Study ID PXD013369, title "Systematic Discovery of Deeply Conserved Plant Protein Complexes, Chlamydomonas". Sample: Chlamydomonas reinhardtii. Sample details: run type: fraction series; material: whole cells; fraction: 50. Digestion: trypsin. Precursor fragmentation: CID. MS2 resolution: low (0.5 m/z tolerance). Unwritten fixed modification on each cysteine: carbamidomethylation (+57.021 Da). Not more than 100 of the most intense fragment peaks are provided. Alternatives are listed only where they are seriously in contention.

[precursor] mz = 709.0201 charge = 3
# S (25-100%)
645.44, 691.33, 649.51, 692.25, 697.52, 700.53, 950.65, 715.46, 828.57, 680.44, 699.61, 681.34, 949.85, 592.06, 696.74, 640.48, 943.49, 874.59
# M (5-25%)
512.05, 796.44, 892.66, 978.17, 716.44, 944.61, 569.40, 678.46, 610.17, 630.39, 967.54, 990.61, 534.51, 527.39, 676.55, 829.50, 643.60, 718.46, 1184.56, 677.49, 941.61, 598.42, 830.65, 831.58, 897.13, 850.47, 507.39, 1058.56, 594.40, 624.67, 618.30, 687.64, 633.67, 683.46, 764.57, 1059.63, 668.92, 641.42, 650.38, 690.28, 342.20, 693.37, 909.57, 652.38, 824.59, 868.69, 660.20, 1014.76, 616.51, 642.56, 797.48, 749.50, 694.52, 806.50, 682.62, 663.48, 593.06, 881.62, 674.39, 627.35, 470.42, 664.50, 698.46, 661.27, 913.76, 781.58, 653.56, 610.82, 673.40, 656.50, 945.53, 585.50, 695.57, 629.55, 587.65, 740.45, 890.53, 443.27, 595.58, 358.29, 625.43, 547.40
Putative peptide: PEDKKPEGWDDIPATIADK [0.99]
Modified residues: none; Backbone bonds with an ion: 14 of 18; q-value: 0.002; Protein: Calreticulin (Q9STD3); Residues: 231-249; Species: Chlamydomonas reinhardtii; Termini: one end was not made by the enzyme
Explained peaks:
342.20: b3
470.42: b4
534.51: b9(2+)
547.40: y5
592.06: b10(2+)
598.42: b5
618.30: y6
649.51: b11(2+)
715.46: y7
716.44: y7 isotope
764.57: y14(2+)
806.50: b7-H2O
824.59: b7
828.57: y8
829.50: y8 isotope
881.62: b8
892.66: y16(2+)
897.13: b16(2+)
943.49: y9
944.61: y9 isotope
949.85: y17(2+)
1014.76: y18(2+)
1058.56: y10